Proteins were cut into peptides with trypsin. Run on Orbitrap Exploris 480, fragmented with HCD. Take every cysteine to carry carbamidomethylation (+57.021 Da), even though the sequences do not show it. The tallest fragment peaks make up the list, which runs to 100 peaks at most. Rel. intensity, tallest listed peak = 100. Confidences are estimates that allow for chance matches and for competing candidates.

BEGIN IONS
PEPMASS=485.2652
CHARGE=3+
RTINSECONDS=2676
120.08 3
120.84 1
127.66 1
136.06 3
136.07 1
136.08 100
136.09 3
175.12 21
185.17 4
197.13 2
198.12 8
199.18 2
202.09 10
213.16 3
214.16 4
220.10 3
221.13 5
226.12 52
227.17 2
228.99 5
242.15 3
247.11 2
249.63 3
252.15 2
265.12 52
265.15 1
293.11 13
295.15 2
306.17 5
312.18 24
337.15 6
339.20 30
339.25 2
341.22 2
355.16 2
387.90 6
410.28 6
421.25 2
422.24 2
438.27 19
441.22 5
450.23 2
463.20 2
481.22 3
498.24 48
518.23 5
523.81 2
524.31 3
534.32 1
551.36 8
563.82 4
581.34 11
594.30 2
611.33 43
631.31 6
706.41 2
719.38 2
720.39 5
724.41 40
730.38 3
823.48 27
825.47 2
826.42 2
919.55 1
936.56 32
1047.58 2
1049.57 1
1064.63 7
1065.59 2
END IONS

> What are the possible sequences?
YEPQLVILGEHR, 99%

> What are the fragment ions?
136.08 is immonium Y; 226.12 is internal PQ; 265.12 is a2; 498.24 is y4; 611.33 is y5; 724.41 is y6; 936.56 is y8; 339.20 is internal PQL; 823.48 is y7; 312.18 is y2; 175.12 is y1; 438.27 is internal PQLV; 293.11 is b2; 581.34 is y10^2+; 198.12 is internal PQ-28; 1064.63 is y9; 337.15 is internal EPQ-18; 631.31 is b5; 387.90 is y10^3+; 306.17 is y5^2+; 441.22 is y3; 518.23 is b4; 185.17 is internal LV-28; 214.16 is internal QL-28; 249.63 is y4^2+; 242.15 is internal QL; 213.16 is internal LV; 524.31 is y9-17^2+; 730.38 is b6; 481.22 is y4-17; 199.18 is internal IL-28; 355.16 is internal EPQ; 523.81 is y9-18^2+; 341.22 is internal QLV; 594.30 is y5-17; 295.15 is y2-17; 227.17 is internal IL